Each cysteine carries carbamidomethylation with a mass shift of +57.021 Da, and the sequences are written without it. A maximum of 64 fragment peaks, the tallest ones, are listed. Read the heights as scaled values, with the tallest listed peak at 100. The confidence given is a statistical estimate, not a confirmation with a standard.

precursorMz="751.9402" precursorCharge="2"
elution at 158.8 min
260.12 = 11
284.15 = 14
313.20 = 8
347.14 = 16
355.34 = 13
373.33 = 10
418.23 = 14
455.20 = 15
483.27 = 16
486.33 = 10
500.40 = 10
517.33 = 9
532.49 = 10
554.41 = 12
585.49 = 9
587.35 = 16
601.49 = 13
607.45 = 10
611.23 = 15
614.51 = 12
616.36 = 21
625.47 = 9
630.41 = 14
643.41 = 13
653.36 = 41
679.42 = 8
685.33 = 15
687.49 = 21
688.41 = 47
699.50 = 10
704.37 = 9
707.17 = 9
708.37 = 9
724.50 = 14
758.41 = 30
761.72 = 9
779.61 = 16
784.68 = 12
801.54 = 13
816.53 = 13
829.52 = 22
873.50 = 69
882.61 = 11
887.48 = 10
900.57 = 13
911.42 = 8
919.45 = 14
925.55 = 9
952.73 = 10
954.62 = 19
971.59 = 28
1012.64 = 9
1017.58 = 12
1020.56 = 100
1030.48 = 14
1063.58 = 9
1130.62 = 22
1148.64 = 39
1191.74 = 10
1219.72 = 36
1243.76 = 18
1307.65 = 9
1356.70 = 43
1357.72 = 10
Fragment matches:
* 260.12 = y(2) +IK
* 373.33 = y(3) +L
* 486.33 = y(4) +L
* 601.49 = y(5) +D
* 688.41 = y(6) +S
* 873.50 = y(8) +NA
* 1020.56 = y(9) +F
* 1148.64 = y(10) +Q
* 1219.72 = y(11) +A
* 284.15 = b(3) +AVI
* 483.27 = b(5) +AQ
* 630.41 = b(6) +F
* 1017.58 = b(10)
* 1130.62 = b(11) +L
* 1243.76 = b(12) +L
* 1356.70 = b(13) +I
* 355.34 = b(4) or y(3)-H2O
* 1357.72 = b(13) 13C
Match: AVIAQFNASDLLIK [near certain, 99%]
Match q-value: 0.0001 | Observed mass: 1501.866 Da | Order taken from the database: A1-I3, N7-A8

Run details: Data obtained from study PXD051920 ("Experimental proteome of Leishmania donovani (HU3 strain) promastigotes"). Taxon: Leishmania donovani. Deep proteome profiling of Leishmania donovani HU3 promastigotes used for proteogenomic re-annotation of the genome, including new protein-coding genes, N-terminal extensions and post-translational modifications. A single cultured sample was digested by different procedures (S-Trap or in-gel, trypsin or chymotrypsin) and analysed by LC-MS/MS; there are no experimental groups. Sample conditions: strain: HU3; material: promastigote cells; time: mid-logarithmic growth phase; medium: RPMI with 10% fetal bovine serum and hemin. Digested with trypsin. Source instrument: LTQ Orbitrap Velos. Fragments were measured at unit resolution, so match them within 0.5 m/z.